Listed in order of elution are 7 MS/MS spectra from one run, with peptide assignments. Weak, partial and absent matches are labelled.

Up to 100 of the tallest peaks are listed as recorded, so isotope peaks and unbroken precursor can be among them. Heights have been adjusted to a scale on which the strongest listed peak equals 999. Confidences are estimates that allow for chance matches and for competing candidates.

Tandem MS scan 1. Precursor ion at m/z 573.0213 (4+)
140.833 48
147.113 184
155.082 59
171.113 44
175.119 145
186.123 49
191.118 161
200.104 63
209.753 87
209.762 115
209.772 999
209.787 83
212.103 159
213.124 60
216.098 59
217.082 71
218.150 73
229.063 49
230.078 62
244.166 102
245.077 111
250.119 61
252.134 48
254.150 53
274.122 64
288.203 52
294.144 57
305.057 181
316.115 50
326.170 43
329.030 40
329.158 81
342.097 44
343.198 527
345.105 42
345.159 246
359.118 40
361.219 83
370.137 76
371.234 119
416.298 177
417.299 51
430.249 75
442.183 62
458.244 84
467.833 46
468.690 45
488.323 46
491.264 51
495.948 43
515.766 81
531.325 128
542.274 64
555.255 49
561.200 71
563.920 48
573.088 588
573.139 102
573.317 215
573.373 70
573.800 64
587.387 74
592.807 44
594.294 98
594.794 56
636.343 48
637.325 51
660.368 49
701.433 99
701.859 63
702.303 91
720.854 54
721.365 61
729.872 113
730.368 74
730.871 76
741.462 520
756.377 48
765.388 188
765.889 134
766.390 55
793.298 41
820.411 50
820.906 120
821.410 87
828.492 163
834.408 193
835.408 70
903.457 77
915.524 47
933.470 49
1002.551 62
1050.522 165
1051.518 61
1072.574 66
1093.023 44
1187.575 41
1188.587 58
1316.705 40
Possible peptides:
1. MNDEAAQAGTLHFNEEDLRK | 0.99
PTMs: none
Organism: Mus musculus
Fragment assignments: y1 at 147.113; b2-NH3 at 229.063; y3 at 416.298; y3 M+1 at 417.299; y4 at 531.325; b5 at 561.200; y9²⁺ at 594.294; y9²⁺ M+1 at 594.794; y5 at 660.368; y12²⁺ at 729.872; y12²⁺ M+1 at 730.368; y12²⁺ M+2 at 730.871; y13-H2O²⁺ at 756.377; y13²⁺ at 765.388; y13²⁺ M+1 at 765.889; y13²⁺ M+2 at 766.390; y14-H2O²⁺ at 820.411; y14-NH3²⁺ at 820.906; y14-NH3²⁺ M+1 at 821.410; y7 at 903.457; y8 at 1050.522; y8 M+1 at 1051.518; y9 at 1187.575; y9 M+1 at 1188.587

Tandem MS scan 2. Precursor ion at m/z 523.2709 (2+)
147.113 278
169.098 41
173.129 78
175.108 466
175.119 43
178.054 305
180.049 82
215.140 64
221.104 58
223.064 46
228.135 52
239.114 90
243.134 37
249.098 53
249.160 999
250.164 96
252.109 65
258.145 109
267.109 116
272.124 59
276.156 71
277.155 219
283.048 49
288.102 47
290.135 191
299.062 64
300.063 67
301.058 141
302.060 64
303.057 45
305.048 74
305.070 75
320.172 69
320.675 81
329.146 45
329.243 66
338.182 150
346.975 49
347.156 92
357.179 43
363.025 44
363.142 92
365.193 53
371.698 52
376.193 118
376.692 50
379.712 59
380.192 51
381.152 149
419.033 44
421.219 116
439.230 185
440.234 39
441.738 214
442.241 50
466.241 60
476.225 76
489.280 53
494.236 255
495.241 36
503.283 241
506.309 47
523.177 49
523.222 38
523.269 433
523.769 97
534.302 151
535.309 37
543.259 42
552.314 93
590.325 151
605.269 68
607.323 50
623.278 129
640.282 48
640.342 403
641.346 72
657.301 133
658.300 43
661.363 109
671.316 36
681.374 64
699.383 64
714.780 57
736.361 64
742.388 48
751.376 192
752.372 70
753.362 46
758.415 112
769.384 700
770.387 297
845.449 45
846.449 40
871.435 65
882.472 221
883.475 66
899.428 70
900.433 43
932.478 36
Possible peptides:
1. IGGEHYIEK | 0.25
2. HNEIYEIK | 0.10
3. HNEIYIEK | 0.05
Fragment assignments, taking the likeliest candidate: y1 at 147.113; b3 at 228.135; y2-H2O at 258.145; y2 at 276.156; b4 at 357.179; a5 at 466.241; b5-H2O at 476.225; b5 at 494.236; b5 M+1 at 495.241; precursor²⁺ at 523.269; precursor²⁺ M+1 at 523.769; b6 at 657.301; b6 M+1 at 658.300; a8 at 871.435; b8 at 899.428; b8 M+1 at 900.433

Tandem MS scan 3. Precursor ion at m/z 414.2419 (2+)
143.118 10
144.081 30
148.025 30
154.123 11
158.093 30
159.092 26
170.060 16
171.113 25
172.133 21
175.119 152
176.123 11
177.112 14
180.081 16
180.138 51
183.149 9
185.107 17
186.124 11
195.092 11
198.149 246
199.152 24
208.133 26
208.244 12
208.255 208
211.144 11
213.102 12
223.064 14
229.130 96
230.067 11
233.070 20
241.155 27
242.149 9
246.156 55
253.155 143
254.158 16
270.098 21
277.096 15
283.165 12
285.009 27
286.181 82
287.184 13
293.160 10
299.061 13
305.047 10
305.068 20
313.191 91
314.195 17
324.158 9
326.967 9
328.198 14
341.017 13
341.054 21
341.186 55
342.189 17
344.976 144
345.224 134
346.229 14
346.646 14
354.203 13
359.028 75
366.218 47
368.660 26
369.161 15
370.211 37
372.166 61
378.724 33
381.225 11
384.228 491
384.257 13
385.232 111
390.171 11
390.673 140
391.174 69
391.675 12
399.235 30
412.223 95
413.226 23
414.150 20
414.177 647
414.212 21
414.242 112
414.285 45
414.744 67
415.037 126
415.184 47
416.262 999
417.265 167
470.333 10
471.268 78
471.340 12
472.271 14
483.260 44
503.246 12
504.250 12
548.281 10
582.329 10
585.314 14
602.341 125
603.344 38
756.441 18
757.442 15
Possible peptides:
1. (+42.01)-VGAAAAVAR | 0.55
Fragment assignments: y1-NH3 at 158.093; a2 at 171.113; y1 at 175.119; y1 M+1 at 176.123; y2-NH3 at 229.130; a3 at 242.149; y2 at 246.156; a4 at 313.191; a4 M+1 at 314.195; y3-NH3 at 328.198; b4 at 341.186; b4 M+1 at 342.189; y3 at 345.224; y3 M+1 at 346.229; a5 at 384.228; a5 M+1 at 385.232; y4-NH3 at 399.235; b5 at 412.223; b5 M+1 at 413.226; precursor²⁺ at 414.242; precursor²⁺ M+1 at 414.744; y4 at 416.262; y4 M+1 at 417.265; b6 at 483.260; b7 at 582.329

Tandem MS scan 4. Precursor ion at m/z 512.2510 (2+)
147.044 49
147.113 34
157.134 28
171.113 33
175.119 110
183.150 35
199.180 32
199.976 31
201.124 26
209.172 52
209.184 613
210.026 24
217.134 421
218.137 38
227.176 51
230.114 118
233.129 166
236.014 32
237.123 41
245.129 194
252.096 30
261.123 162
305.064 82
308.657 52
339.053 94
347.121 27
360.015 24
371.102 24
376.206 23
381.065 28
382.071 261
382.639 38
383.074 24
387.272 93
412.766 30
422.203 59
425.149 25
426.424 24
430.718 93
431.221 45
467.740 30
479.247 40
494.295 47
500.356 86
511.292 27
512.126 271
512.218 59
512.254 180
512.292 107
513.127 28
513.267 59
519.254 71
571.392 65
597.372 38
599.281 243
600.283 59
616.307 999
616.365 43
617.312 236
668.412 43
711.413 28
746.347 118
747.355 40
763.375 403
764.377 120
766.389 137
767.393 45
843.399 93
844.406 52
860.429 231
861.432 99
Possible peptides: none found

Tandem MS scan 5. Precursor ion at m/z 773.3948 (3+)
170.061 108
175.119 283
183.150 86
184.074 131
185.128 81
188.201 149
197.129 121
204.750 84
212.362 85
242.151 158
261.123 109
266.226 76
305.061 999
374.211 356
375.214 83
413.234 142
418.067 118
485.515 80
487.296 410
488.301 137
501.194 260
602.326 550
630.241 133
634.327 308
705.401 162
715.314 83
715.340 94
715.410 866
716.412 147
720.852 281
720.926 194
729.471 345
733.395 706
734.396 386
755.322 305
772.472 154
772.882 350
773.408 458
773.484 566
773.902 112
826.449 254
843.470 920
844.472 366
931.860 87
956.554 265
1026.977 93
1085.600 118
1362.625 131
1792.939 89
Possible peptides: unassigned

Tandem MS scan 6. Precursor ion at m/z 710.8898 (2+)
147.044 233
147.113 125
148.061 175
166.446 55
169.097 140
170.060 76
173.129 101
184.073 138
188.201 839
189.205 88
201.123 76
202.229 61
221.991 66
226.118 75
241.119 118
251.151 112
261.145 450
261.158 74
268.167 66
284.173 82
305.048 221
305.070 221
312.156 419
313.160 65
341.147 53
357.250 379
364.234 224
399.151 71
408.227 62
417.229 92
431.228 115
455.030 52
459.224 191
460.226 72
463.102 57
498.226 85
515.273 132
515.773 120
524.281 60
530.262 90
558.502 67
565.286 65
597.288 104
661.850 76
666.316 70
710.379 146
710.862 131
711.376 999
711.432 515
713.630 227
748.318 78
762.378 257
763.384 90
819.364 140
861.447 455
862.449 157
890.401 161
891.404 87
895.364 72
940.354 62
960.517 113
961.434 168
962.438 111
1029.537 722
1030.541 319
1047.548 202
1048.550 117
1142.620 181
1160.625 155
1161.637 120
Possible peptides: no peptide assigned

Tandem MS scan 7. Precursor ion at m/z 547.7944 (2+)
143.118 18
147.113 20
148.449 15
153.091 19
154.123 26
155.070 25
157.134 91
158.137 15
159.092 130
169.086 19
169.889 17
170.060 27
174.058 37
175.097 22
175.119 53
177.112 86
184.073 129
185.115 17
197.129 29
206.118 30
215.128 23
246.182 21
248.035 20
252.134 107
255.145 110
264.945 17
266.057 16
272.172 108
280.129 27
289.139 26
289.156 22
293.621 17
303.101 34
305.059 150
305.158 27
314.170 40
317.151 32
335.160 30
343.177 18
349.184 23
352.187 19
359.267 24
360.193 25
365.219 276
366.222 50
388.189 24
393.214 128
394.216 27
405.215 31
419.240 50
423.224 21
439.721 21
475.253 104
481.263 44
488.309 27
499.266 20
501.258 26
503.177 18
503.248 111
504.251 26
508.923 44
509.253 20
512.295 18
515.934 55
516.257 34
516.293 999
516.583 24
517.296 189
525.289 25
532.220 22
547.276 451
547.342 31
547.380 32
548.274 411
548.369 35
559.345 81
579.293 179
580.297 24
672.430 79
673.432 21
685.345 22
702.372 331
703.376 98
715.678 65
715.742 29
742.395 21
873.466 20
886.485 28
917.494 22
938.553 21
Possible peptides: unknown

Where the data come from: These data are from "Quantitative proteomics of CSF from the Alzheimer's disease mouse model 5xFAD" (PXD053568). Taxonomy: Mus musculus. Experimental condition: material: cerebrospinal fluid. Digestion of the proteins employed trypsin. Acquisition details: instrument Q Exactive HF, fragmentation HCD.